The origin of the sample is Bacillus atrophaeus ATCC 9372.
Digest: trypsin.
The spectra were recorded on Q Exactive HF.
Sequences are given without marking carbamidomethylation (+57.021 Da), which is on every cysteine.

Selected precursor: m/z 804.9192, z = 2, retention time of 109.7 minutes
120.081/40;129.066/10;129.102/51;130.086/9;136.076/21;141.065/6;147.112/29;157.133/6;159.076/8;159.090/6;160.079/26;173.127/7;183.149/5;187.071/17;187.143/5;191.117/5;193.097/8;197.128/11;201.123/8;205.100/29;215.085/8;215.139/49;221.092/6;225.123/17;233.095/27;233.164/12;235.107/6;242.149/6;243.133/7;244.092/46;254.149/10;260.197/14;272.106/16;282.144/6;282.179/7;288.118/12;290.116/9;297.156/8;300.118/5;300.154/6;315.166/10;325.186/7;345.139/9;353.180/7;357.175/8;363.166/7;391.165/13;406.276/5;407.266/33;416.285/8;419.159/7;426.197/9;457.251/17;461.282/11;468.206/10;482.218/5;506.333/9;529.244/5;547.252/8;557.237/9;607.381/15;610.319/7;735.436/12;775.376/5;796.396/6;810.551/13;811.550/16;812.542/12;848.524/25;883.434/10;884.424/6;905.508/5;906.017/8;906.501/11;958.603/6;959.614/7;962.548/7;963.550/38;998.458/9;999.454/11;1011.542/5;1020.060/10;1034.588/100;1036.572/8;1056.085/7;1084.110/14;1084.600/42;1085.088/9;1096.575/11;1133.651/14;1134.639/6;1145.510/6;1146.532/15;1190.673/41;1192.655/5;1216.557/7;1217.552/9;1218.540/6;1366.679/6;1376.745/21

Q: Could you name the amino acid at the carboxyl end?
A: Residue: lysine (K).

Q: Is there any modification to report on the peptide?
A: No.

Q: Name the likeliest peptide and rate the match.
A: MTGEGVADLQTVFLK (0.99)

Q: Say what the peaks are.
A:
  147.112 y1
  260.197 y2
  407.266 y3
  506.333 y4
  607.381 y5
  735.436 y6
  848.524 y7
  963.550 y8
  1034.588 y9
  1133.651 y10
  1190.673 y11
  1376.745 y13
  233.095 b2
  290.116 b3
  419.159 b4
  129.102 y1-H2O
  130.086 y1-NH3
  215.085 b2-H2O
  272.106 b3-H2O
  557.237 b6-H2O
  205.100 a2
  391.165 a4
  244.092 int. GEG
  288.118 int. TGE
  300.154 int. ADL
  345.139 int. TGEG
  357.175 int. DLQ
  120.081 immonium F

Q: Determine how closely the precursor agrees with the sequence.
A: The computed m/z is 804.9187; the error is therefore +0.6 ppm.

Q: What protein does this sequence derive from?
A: Cardiolipin synthase (BATR1942_16555, A0ABM5M1Y3), residues 185 to 199.